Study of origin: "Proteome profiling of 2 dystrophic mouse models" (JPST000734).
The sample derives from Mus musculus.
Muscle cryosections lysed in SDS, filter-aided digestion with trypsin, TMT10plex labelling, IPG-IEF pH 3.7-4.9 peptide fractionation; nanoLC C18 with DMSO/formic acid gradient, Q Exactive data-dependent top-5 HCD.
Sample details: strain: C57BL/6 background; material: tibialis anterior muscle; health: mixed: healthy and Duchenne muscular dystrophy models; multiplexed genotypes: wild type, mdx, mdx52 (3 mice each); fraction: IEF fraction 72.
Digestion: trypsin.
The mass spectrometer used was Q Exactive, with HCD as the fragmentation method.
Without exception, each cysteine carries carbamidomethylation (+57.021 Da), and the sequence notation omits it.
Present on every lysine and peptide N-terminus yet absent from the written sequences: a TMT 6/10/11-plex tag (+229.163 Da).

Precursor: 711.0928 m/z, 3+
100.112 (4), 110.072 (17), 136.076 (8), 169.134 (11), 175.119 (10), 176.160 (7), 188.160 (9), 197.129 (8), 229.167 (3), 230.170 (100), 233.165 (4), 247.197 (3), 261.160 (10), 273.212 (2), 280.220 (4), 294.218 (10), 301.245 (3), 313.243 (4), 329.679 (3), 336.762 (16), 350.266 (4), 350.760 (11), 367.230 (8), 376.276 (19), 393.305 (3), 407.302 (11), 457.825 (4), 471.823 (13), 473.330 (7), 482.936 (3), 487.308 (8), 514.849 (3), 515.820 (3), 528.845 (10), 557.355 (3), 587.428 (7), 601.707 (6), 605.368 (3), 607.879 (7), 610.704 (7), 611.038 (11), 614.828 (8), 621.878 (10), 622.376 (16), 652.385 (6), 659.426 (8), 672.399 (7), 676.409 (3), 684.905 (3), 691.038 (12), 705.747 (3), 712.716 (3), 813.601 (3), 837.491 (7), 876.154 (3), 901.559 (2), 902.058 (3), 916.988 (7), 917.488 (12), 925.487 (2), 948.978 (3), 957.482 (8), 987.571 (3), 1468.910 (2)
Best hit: KIIENGETEKPVS (99%)
Mods: only the fixed ones; Chemical formula: C86[13C]12H166N19[15N]3O29; Calculated mass: 2130.2505 Da; Precursor error: +2.9 ppm; Bonds covered: 9 of 12; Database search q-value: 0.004; Source protein: Oligoribonuclease, mitochondrial (Rexo2, Q9D8S4)
Matched peaks:
100.112 4 unassigned
110.072 17 unassigned
136.076 8 unassigned
169.134 11 unassigned
175.119 10 unassigned
176.160 7 unassigned
188.160 9 unassigned
197.129 8 unassigned
229.167 3 unassigned
230.170 100 cleaved tag
233.165 4 unassigned
247.197 3 unassigned
261.160 10 unassigned
273.212 2 unassigned
280.220 4 unassigned
294.218 10 b(1)++
301.245 3 unassigned
313.243 4 unassigned
329.679 3 unassigned
336.762 16 unassigned
350.266 4 unassigned
350.760 11 b(2)++
367.230 8 unassigned
376.276 19 unassigned
393.305 3 unassigned
407.302 11 b(3)++
457.825 4 unassigned
471.823 13 b(4)++
473.330 7 unassigned
482.936 3 unassigned
487.308 8 unassigned
514.849 3 unassigned
515.820 3 unassigned
528.845 10 b(5)++
557.355 3 b(6)++
587.428 7 b(1)
601.707 6 unassigned
605.368 3 unassigned
607.879 7 unassigned
610.704 7 unassigned
611.038 11 unassigned
614.828 8 unassigned
621.878 10 b(7)++
622.376 16 unassigned
652.385 6 unassigned
659.426 8 y(4)
672.399 7 b(8)++
676.409 3 unassigned
684.905 3 unassigned
691.038 12 unassigned
705.747 3 unassigned
712.716 3 unassigned
813.601 3 b(3)
837.491 7 unassigned
876.154 3 unassigned
901.559 2 unassigned
902.058 3 unassigned
916.988 7 unassigned
917.488 12 unassigned
925.487 2 unassigned
948.978 3 unassigned
957.482 8 unassigned
987.571 3 unassigned
1468.910 2 unassigned